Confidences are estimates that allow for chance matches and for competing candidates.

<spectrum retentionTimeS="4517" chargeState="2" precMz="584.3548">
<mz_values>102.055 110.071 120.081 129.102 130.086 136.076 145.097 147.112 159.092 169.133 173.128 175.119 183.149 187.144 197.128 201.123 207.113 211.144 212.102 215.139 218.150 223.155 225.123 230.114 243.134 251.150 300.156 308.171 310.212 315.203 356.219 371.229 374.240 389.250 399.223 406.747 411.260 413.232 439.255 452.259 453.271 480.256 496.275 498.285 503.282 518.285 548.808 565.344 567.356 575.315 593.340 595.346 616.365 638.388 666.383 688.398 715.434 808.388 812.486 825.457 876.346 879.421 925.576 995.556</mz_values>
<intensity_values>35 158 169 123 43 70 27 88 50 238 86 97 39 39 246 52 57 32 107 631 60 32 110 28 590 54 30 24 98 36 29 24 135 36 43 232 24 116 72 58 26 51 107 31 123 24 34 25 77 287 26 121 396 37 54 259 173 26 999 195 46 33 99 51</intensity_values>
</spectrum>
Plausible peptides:
1. ELLPVLEGVAK (confidence 99%)
Elemental formula: C54H94N12O16
Calculated monoisotopic mass: 1166.6911 Da
Precursor mass error: +3.4 ppm
Matched intensity: 66%
Bonds covered: 8 of 10
Protein: Chaperonin GroEL 1 (groEL1, Q9KNR7)
Residues: 232-242
Protein's organism: Vibrio cholerae
Order not shown by the fragments: E1-L2, G8-V9
Fragment matches: 102.06: a1, 129.10: y1-H2O, 130.09: y1-NH3, 147.11: y1, 169.13: internal PV-CO, 183.15: internal LP-CO, 197.13: internal PV, 201.12: y2-NH3, 211.14: internal LP, 215.14: a2, 218.15: y2, 225.12: b2-H2O, 243.13: b2, 300.16: internal LEG, 310.21: internal LPV, 356.22: b3, 374.24: y4, 399.22: internal VLEG, 406.75: y8++, 439.26: internal PVLE, 453.27: b4, 496.28: internal PVLEG, 503.28: y5, 595.35: internal PVLEGV, 616.37: y6, 715.43: y7, 812.49: y8, 925.58: y9

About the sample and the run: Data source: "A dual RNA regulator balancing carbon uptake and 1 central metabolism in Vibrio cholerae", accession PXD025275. The sample under study is from Vibrio cholerae O1 biovar El Tor str. N16961. Recorded for this sample: material: cell lysate immunoprecipitate; genotype: wild type with empty vector control; treatment: anti-FLAG pull-down; medium: LB; time: mid-log phase. The digesting enzyme was trypsin. How were the spectra acquired? On Q Exactive Plus, using HCD.